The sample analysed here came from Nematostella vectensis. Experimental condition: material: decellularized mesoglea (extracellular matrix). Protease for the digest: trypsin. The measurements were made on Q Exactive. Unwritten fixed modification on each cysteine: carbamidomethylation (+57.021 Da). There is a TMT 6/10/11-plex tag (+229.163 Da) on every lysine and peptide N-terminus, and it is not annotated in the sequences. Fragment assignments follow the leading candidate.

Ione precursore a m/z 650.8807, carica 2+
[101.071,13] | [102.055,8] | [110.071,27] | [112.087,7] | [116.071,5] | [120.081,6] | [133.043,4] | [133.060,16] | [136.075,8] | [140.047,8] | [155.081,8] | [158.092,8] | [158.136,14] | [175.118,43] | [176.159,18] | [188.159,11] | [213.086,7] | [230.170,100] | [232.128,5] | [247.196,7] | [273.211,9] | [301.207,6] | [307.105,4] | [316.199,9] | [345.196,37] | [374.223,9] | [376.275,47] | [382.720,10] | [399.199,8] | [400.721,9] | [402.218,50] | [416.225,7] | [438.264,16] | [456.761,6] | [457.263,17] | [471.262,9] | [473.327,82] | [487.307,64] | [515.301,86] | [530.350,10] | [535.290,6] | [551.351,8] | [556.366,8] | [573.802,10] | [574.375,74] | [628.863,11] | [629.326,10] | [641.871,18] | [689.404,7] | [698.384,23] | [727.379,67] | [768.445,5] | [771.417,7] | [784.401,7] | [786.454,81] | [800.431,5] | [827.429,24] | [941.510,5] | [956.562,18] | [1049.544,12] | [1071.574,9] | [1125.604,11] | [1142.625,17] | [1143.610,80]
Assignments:
- 230.170: tag ion
- 515.301: b3
- 473.327: y2
- 786.454: y5
- 574.375: y3
- 727.379: b5
- 487.307: a3
- 402.218: b2
- 376.275: y1
- 345.196: b1
- 956.562: y7
- 641.871: precursor-H2O²⁺
- 374.223: a2
- 556.366: y3-H2O
- 689.404: y4
- 213.086: internal-PD
- 768.445: y5-H2O
Suggested sequence: DGLPDTPK (99%)
Modifications: only the fixed ones
Calculated monoisotopic mass: 1299.7440 Da
Backbone bonds with an ion: 7 of 7
From protein: Xaa-Pro aminopeptidase 1 (NEMVEDRAFT_v1g173120, A7SQ75)
Taxon: Nematostella vectensis
Neutral mass: 1299.747 Da